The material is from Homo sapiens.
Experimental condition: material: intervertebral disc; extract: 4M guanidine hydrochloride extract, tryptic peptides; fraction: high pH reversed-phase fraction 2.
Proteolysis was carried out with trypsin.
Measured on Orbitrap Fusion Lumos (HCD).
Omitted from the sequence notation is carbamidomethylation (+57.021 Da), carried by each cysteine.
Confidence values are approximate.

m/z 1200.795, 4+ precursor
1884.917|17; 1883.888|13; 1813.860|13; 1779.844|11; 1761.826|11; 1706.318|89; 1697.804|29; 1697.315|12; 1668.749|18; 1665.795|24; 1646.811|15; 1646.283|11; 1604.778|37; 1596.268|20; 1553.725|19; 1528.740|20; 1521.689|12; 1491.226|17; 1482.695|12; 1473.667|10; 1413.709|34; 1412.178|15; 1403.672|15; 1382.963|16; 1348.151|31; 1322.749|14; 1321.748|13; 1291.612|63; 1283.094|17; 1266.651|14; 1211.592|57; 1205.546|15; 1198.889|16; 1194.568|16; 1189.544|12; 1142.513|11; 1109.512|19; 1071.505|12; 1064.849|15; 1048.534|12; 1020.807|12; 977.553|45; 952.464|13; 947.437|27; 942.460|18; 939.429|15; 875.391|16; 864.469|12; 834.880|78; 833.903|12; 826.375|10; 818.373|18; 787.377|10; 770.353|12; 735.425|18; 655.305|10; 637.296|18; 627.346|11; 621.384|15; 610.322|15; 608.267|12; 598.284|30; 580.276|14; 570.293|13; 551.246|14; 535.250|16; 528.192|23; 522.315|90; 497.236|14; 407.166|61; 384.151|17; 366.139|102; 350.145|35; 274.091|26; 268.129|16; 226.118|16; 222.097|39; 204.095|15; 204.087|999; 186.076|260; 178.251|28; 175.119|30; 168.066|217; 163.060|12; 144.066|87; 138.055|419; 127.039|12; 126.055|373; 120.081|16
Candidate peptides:
1. INGTQICPNDLVAFHDFSSDLENVPHLR with an N-glycan of about 1591 Da, composition not settled, taking the precursor as the M+1 isotope peak | 90%
Measured neutral mass: 4799.151 Da
Interpreted peaks:
ion	m/z
imm(F)	120.08
oxonium HexNAc fragment	138.06
oxonium HexNAc fragment	144.07
oxonium HexNAc-2H2O	168.07
y1	175.12
oxonium HexNAc-H2O	186.08
oxonium HexNAc	204.09
b3-NH3	268.13
oxonium HexHexNAc	366.14
b5-NH3	497.24
y4	522.32
oxonium Hex2HexNAc	528.19
b6-NH3	610.32
y5	621.38
b6	627.35
y6	735.43
b7-NH3	770.35
b7	787.38
y7	864.47
y16++	942.46
y8	977.55
y18++	1048.53
y21++	1211.59
y11	1266.65
y22-NH3++	1283.09
y22++	1291.61
y23++	1348.15
y24-NH3++	1403.67
y24++	1412.18
y12	1413.71
y26-NH3++	1482.70
y26++	1491.23
y13	1528.74
Y0++	1604.78
y14	1665.80
Y1++	1706.32
y16	1883.89